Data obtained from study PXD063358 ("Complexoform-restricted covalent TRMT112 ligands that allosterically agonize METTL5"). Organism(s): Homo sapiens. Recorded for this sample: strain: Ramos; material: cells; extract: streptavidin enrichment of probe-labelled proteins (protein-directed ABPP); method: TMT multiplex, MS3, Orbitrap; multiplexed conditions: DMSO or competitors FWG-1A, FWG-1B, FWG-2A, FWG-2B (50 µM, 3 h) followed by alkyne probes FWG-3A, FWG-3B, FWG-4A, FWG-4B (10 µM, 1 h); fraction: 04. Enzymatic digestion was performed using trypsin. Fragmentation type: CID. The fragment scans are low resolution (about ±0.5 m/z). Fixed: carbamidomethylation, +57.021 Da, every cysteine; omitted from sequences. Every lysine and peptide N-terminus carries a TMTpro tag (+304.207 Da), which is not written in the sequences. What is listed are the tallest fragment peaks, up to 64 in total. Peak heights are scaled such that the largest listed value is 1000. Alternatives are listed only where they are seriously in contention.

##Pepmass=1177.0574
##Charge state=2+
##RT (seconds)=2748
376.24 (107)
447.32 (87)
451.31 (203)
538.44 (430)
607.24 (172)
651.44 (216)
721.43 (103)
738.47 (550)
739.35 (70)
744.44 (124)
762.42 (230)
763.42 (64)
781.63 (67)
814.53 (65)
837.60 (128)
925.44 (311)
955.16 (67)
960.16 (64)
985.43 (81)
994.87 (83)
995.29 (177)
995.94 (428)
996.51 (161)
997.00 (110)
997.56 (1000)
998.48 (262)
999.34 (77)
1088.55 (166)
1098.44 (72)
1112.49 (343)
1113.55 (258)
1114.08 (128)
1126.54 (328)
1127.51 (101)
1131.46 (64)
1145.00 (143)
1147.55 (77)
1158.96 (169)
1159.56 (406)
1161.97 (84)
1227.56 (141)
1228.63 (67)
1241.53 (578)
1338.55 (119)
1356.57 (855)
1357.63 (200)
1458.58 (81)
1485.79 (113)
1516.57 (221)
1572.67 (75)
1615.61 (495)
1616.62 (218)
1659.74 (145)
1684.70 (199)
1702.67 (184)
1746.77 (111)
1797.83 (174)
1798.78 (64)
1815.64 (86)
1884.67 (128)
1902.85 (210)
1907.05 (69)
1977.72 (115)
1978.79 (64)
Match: AACSSSEEDDCVSLSK
Probability correct: 99%
Lower-ranked matches: none
PTMs: only the fixed ones
Elemental formula: C82[13C]14H159N21[15N]4O38S2
Explained intensity: 69%
Bond coverage: 14 of 15
Protein: Mitochondrial fission regulator 1-like (MTFR1L, Q9H019)
Taxon: Homo sapiens
Order not fixed by the main ion series: none
Fragment matches: 376.24 -> b1 | 447.32 -> b2 | 451.31 -> y1 | 538.44 -> y2 | 607.24 -> b3 | 651.44 -> y3 | 721.43 -> y4-17 | 738.47 -> y4 | 739.35 -> y4 M+1 | 837.60 -> y5 | 997.56 -> y6 | 998.48 -> y6 M+1 | 1098.44 -> a8 | 1112.49 -> y7 | 1113.55 -> y7 M+1 | 1126.54 -> b8 | 1127.51 -> b8 M+1 | 1227.56 -> y8 | 1228.63 -> y8 M+1 | 1241.53 -> b9 | 1338.55 -> b10-18 | 1356.57 -> y9 or b10 | 1485.79 -> y10 | 1516.57 -> b11 | 1572.67 -> y11 | 1615.61 -> b12 | 1616.62 -> b12 M+1 | 1659.74 -> y12 | 1684.70 -> b13-18 | 1702.67 -> b13 | 1746.77 -> y13 | 1797.83 -> b14-18 | 1815.64 -> b14 | 1902.85 -> b15 | 1977.72 -> y15 | 1978.79 -> y15 M+1